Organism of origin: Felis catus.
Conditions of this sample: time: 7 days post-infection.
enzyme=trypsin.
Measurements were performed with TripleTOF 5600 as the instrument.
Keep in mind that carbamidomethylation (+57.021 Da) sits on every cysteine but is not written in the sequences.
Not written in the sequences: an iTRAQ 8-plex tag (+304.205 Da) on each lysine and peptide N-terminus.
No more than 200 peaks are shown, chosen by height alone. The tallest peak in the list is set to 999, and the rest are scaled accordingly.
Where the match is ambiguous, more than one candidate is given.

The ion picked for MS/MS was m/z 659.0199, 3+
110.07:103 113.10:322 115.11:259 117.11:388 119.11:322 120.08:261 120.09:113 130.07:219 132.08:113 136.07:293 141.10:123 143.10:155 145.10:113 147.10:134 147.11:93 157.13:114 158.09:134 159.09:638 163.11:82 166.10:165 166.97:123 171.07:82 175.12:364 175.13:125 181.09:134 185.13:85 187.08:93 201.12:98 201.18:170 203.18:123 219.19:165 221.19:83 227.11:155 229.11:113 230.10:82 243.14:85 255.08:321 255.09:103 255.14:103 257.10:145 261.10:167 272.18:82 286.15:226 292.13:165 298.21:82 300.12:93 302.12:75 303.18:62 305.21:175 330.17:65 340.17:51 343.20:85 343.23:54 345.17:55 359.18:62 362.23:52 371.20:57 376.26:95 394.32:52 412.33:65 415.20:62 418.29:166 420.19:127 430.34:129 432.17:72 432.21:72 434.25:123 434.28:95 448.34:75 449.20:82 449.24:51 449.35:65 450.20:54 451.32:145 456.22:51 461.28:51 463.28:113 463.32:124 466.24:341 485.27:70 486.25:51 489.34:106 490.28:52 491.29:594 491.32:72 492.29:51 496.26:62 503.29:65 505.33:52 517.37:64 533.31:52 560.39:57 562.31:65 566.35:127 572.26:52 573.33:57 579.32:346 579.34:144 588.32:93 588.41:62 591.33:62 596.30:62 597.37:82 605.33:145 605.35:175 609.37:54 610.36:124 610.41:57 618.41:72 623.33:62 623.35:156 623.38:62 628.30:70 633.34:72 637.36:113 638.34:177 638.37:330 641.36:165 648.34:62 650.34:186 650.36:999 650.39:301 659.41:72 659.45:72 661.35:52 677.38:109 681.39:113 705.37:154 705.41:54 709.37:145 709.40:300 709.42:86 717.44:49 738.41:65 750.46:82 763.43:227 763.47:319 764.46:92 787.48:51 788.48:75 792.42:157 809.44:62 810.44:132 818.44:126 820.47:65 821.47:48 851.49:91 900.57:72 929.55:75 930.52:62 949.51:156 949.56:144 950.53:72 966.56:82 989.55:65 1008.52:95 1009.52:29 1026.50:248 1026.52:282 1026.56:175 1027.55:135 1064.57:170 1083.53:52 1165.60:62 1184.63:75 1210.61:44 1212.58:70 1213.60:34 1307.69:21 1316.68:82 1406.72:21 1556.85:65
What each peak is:
y2 303.18
y3 466.24
y4 579.32
y5 650.36
y9 1165.60
b1 491.29
b2 638.37
b3 709.40
b4 810.44
b6 1026.52
y1-NH3 158.09
y2-NH3 286.15
y5-NH3 633.34
b4-H2O 792.42
b8-H2O 1307.69
a2 610.36
a3 681.39
internal DWI 415.20
internal IAIY 461.28
Imm-Y 136.07
Imm-W 159.09
reporter ion 113.10
reporter ion 115.11
reporter ion 117.11
reporter ion 119.11
b1 isotope 492.29
Interpretation: WFATTDWIAIYQR (confidence 0.99)
Calculated monoisotopic mass: 1974.0306 Da
Error: +3.7 ppm
Matched intensity: 31%
Backbone bonds with an ion: 9 of 12
Observed mass: 1974.038 Da
Residues whose order the peaks leave open: T5-D6, W7-I8, Q12-R13